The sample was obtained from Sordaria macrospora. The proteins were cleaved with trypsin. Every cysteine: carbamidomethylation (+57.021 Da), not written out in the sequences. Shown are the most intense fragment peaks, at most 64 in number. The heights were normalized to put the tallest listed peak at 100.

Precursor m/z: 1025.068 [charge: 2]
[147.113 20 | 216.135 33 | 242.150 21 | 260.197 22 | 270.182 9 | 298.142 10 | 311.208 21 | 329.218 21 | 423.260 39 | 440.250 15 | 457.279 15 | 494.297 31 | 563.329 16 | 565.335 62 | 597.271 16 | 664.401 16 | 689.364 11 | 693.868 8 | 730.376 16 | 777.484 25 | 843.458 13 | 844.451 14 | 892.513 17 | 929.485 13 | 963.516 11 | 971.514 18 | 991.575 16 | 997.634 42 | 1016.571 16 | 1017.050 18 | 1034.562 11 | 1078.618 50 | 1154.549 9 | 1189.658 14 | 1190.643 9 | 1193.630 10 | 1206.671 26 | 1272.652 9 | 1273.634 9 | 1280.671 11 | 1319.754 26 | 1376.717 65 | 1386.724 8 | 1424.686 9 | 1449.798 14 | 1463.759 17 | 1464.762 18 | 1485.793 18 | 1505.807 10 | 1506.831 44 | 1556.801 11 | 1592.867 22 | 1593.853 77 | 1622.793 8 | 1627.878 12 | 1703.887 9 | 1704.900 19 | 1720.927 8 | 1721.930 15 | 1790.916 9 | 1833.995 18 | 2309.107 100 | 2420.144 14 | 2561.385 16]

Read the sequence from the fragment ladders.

With m/z 1025.068 and charge 2+, the precursor has a neutral mass of 2048.121 Da.

For the y series, read from the C-terminus and start from water plus a proton (19.018):
y1 147.113: +128.095 = K
y2 260.197: +113.084 = L/I
y3 423.260: +163.063 = Y
y4 494.297: +71.037 = A
y5 565.335: +71.038 = A
y6 664.401: +99.066 = V
y7 777.484: +113.083 = L/I
y8 892.513: +115.029 = D
y9 991.575: +99.062 = V
y10 1078.618: +87.043 = S
y11 1206.671: +128.053 = Q
y12 1319.754: +113.083 = L/I
y14 1505.807: +186.053 = a gap (could be A + D, or E + G, in either order)
y ion 1833.995: +328.188 = an open gap
Interval from the last y ion to the full peptide (MH+): 215.13 = a gap (could be K + S, in either order)

Here is the b series, read from the N-terminus and starting from a proton (1.007):
b2 216.135: +215.128 = a gap (could be K + S, in either order)
b3 329.218: +113.083 = L/I
b4 457.279: +128.061 = Q
b ion 730.376: +273.097 = a gap (could be C(+57.02) + L/I, or S + W, in either order)
b ion 843.458: +113.082 = L/I
b ion 971.514: +128.056 = Q
b ion 1272.652: +301.138 = an open gap

Given the precursor mass, the b ion at 457.279 and the y ion at 1505.807 break bonds that are 87.05 apart: S

These steps get as far as [215.128]LQS[186.053]LQSVDLVAAYLK, leaving the gaps open. Mass does not tell L from I, so L stands for either.

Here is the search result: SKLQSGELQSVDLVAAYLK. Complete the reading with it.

215.128 Da is SK, whose residues add up to 215.127.
186.053 Da is GE, whose residues add up to 186.064.
Its calculated mass is 2048.115 Da, and the precursor gives 2048.121.

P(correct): 99%
Explained peaks: y1 147.113 | b2 216.135 | LQ internal 242.150 | y2 260.197 | b3-H2O 311.208 | b3 329.218 | y3 423.260 | b4-NH3 440.250 | b4 457.279 | y4 494.297 | y5 565.335 | y6 664.401 | b7 730.376 | y7 777.484 | b8 843.458 | y8 892.513 | b9 971.514 | y9 991.575 | y10 1078.618 | y11-NH3 1189.658 | y11 1206.671 | b12 1272.652 | y12 1319.754 | y14 1505.807 | y15 1592.867 | y16-NH3 1703.887 | y16 1720.927 | y16 isotope 1721.930 | y17 1833.995
Probable co-eluting peptide: YYTGTSPSGTATLADQLFR (2+, m/z 1025.00): y4 563.329 | y9 1034.562 | y13 1376.717 | y14 1463.759